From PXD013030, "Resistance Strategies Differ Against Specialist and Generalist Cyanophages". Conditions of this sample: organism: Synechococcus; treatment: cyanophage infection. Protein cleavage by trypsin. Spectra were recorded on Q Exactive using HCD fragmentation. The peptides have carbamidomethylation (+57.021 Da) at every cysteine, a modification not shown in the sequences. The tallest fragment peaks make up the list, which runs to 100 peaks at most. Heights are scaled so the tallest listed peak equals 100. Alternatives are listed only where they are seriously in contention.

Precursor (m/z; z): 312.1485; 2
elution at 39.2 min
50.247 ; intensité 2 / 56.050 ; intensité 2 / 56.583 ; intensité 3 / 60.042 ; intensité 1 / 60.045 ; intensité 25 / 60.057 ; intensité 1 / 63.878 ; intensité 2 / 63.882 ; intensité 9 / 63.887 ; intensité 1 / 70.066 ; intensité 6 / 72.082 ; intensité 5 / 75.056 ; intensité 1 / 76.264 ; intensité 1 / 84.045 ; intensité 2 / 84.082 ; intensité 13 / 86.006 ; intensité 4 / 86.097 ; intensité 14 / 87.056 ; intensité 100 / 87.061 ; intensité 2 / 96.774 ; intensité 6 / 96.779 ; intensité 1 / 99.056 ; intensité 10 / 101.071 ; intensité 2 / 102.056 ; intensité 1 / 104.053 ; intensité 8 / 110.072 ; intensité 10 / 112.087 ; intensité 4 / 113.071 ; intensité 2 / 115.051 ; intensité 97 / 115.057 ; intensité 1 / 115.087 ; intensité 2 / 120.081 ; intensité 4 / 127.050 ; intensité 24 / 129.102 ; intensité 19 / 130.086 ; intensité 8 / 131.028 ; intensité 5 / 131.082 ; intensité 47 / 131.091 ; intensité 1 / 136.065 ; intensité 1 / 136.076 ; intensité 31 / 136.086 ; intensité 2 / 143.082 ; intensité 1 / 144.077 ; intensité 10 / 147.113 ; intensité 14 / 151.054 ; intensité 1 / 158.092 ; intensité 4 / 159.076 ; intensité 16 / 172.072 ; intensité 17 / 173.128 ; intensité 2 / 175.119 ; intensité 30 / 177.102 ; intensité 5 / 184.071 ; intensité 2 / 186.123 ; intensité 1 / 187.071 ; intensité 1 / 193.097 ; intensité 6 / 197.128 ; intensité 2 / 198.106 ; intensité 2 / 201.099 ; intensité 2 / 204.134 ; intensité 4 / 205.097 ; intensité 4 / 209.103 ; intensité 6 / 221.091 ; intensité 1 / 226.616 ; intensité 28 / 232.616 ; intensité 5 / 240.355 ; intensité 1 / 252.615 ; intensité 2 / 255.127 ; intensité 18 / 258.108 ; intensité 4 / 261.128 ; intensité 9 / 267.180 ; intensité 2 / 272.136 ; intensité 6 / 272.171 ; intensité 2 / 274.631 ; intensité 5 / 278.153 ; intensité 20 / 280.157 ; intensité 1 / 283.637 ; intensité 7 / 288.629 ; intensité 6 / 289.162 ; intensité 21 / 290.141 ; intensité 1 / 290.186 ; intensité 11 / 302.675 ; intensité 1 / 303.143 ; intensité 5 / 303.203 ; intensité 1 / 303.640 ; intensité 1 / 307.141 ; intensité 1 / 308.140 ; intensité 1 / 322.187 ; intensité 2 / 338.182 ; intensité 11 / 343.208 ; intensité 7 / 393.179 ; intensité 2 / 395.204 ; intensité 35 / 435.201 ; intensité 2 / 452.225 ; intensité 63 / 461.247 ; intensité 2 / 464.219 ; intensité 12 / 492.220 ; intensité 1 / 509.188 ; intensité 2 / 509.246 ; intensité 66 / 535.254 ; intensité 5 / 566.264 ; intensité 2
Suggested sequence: GGGGGYR (confidence 0.99)
Formula: C25H38N10O9
Bonds covered: 6 of 6
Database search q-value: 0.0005
Residues the ladder does not order: none
Annotation:
87.056 a2
112.087 immonium R-NH3
115.051 b2
136.076 immonium Y
144.077 a3
158.092 y1-NH3
172.072 b3
175.119 y1
193.097 internal GY-CO
221.091 internal GY
226.616 y4^2
255.127 y5^2
283.637 y6^2
303.143 precursor-H2O^2
338.182 y2
395.204 y3
435.201 y4-NH3
452.225 y4
492.220 y5-NH3
509.246 y5
566.264 y6